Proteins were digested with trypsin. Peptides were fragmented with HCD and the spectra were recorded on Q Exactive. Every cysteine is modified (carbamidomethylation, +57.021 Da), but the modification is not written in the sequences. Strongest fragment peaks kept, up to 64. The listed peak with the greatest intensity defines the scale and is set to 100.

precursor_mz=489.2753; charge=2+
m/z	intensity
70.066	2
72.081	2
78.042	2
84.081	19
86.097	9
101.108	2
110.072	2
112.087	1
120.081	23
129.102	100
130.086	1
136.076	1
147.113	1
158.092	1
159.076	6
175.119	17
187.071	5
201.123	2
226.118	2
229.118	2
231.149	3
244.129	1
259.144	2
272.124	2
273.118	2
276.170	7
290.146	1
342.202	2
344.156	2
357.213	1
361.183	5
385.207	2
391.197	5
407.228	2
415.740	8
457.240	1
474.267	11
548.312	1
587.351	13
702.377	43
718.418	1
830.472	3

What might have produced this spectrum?
FKDIIADR [firm, 99%]

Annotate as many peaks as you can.
y1 175.119; y2 290.146; y3 361.183; y4 474.267; y5 587.351; y6 702.377; y7 830.472; y7^2 415.740; b2 276.170; b3 391.197; y1-NH3 158.092; y2-NH3 273.118; y3-NH3 344.156; y4-NH3 457.240; y7-NH3^2 407.228; b2-NH3 259.144; b4-NH3^2 244.129; int(AD-CO) 159.076; int(AD) 187.071; int(DI-CO) 201.123; int(DI) 229.118; int(DII) 342.202; int(KDI) 357.213; imm(K-NH3) 84.081; imm(L/I) 86.097; imm(K) 101.108; imm(R-NH3) 112.087; imm(F) 120.081

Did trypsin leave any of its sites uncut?
Missed cleavages: 1; C-terminal to K2.

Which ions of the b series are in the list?
b2 and b3.

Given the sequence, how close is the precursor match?
theoretical_mz=489.2744; error=+1.9 ppm.

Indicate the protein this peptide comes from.
Aminotransferase class V (TEPIRE1_1470, F4LUX8, Tepidanaerobacter acetatoxydans), residues 149 to 156.